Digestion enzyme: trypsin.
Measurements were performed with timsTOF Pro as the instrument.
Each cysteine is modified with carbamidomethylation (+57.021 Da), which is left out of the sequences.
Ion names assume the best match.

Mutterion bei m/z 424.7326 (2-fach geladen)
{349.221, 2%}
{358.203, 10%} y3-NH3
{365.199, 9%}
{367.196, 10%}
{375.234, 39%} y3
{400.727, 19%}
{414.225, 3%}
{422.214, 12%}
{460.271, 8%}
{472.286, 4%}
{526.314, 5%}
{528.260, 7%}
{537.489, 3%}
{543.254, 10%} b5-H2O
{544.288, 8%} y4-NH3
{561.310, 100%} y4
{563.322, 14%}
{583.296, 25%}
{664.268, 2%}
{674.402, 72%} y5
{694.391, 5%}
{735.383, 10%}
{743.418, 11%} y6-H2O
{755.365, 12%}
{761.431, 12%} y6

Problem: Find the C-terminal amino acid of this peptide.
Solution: The residue is arginine (R).

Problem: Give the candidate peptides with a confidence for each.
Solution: SSLWSLR
Conf.: very high